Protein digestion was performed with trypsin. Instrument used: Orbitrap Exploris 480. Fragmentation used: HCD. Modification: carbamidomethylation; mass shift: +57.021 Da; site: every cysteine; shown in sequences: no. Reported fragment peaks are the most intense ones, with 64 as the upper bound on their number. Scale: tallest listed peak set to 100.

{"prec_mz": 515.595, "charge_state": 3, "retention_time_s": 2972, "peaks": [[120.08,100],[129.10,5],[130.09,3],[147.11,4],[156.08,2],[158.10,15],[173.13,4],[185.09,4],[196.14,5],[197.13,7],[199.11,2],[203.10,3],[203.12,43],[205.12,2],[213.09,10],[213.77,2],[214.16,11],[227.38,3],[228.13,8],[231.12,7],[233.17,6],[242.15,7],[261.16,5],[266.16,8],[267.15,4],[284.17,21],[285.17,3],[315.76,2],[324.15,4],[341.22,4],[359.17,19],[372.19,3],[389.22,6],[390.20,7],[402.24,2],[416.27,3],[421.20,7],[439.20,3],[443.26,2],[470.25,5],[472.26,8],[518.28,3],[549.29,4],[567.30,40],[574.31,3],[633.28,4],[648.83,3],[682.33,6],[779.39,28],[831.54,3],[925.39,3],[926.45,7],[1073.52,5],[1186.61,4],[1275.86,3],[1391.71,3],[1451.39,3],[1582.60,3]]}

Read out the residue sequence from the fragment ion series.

The 3+ precursor at m/z 515.595 corresponds to a neutral mass of 1543.763 Da.

The y ladder begins at 19.018 (water plus a proton) and is read from the C-terminus:
y1 147.11: +128.09 = K
y2 284.17: +137.06 = H
y3 470.25: +186.08 = W
y4 567.30: +97.05 = P
y5 682.33: +115.03 = D
y6 779.39: +97.06 = P
y7 926.45: +147.06 = F
y8 1073.52: +147.07 = F
y9 1186.61: +113.09 = L/I
Final y -> MH+: 358.16 = a gap, not read here

b-ion ladder, read starting at the N-terminus, from a single proton (1.007):
b2 231.12: +230.11 = a gap that may be M + V (this step gives no order)
b3 359.17: +128.05 = Q
b4 472.26: +113.09 = L/I

Together the steps give [gap 230.11]QLFFPDPWHK, with each open stretch written as its mass. Any L could be I.

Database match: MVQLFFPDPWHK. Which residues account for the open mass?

230.11: MV, 230.109 by calculation
The peptide's calculated mass is 1543.765 Da.

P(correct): 99%
Annotated peaks: Imm-F 120.08 | y1-H2O+ 129.10 | y1-NH3+ 130.09 | y1+ 147.11 | int(PD-CO) 185.09 | a2+ 203.12 | int(PD) 213.09 | int(QL-CO) 214.16 | int(VQ) 228.13 | b2+ 231.12 | int(LF-CO) 233.17 | int(QL) 242.15 | int(LF) 261.16 | y2-H2O+ 266.16 | y2-NH3+ 267.15 | y2+ 284.17 | int(WH) 324.15 | int(VQL) 341.22 | b3+ 359.17 | int(QLF) 389.22 | y6++ 390.20 | int(PWH) 421.20 | y3+ 470.25 | b4+ 472.26 | y4-H2O+ 549.29 | y4+ 567.30 | int(PDPWH) 633.28 | y10-H2O++ 648.83 | y5+ 682.33 | y6+ 779.39 | y7+ 926.45 | y8+ 1073.52 | y9+ 1186.61